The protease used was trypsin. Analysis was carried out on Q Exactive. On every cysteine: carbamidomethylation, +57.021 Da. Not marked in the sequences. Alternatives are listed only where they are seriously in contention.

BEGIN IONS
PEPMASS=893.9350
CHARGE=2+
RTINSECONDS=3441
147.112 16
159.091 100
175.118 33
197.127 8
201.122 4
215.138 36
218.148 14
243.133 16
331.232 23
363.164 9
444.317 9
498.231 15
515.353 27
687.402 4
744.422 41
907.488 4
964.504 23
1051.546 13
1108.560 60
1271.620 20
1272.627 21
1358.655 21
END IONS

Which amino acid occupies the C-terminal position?
K = lysine.

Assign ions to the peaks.
  147.112 y(1)+
  218.148 y(2)+
  331.232 y(3)+
  444.317 y(4)+
  515.353 y(5)+
  687.402 y(7)+
  744.422 y(8)+
  907.488 y(9)+
  964.504 y(10)+
  1051.546 y(11)+
  1108.560 y(12)+
  1271.620 y(13)+
  1358.655 y(14)+
  243.133 b(2)+
  201.122 y(2)-NH3+
  498.231 b(4)-H2O+
  215.138 a(2)+
  159.091 immonium W
  1272.627 y(13)+ isotope

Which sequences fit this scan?
EIWSYGSGYGGN[Deamidated]AILAK - confident

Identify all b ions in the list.
b2.